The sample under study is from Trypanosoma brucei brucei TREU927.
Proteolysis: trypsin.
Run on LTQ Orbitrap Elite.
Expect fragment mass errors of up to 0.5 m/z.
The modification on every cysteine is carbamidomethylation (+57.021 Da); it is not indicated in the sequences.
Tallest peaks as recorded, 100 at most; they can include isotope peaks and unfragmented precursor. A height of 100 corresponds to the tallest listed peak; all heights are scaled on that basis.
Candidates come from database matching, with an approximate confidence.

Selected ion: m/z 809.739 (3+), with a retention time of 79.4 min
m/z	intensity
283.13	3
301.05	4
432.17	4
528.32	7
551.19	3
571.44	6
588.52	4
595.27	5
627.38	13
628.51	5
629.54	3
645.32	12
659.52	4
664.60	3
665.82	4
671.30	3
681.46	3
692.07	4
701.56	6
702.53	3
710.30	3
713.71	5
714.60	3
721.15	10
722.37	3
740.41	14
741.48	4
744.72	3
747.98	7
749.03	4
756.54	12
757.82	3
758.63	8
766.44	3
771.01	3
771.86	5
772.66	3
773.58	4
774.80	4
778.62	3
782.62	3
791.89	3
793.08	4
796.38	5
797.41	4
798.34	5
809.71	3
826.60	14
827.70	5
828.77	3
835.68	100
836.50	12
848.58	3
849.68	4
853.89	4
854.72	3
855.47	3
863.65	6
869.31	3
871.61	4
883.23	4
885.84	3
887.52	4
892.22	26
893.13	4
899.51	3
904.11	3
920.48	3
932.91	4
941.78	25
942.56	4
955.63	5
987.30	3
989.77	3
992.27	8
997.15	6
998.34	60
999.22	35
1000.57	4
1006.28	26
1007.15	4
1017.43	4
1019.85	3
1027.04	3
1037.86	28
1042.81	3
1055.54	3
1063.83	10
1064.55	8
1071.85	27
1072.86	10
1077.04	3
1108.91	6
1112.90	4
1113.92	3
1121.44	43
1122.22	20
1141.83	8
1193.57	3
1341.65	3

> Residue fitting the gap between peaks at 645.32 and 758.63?
With a residue mass of 113.08, leucine or isoleucine (L/I) matches the gap of 113.31.

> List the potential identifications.
SVVMEVLGTAVSIGCTIDGEHPR [0.99]

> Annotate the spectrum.
b6	645.32
y13^2	721.15
b7-H2O	740.41
b7-H2O+i	741.48
y14^2	756.54
b7	758.63
y16-H2O^2	826.60
y16^2	835.68
y17^2	892.22
y18^2	941.78
y19^2	1006.28
y20^2	1071.85
y21^2	1121.44
y12	1341.65

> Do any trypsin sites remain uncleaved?
None present.

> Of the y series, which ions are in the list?
y12, y13, y14, y16, y17, y18, y19, y20 and y21.